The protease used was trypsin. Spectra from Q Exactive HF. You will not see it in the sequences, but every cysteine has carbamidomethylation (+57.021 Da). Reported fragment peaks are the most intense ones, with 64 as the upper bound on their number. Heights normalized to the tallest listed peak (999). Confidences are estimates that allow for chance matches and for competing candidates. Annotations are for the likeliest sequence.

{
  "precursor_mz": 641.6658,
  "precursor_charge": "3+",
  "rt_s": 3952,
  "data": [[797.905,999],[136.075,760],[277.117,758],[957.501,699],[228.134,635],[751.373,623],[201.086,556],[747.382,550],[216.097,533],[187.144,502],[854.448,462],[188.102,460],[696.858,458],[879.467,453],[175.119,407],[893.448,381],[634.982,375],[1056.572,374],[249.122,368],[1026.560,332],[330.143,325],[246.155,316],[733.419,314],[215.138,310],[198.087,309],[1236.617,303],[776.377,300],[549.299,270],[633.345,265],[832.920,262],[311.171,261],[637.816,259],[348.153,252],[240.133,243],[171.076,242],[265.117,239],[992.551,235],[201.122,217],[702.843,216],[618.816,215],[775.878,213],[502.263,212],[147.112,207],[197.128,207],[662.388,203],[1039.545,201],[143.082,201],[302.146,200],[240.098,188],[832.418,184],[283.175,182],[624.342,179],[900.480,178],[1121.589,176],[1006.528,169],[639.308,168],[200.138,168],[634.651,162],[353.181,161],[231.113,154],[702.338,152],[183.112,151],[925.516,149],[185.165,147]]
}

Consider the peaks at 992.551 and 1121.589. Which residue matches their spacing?
The spacing comes out at 129.038. That corresponds to glutamate (E), residue mass 129.043.

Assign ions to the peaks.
[(175.12, "y1"), (246.16, "y2"), (188.10, "y3²⁺"), (751.37, "y6"), (879.47, "y7"), (992.55, "y8"), (1121.59, "y9"), (1236.62, "y10"), (618.82, "y10²⁺"), (696.86, "y12²⁺"), (747.38, "y13²⁺"), (797.91, "y14²⁺"), (854.45, "y15²⁺"), (216.10, "b2"), (198.09, "b2-H2O"), (311.17, "b3-H2O"), (330.14, "internal FEA-H2O"), (348.15, "internal FEA")]

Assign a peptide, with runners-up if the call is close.
* NTITTGVDELKTQFEAR (confidence 99%)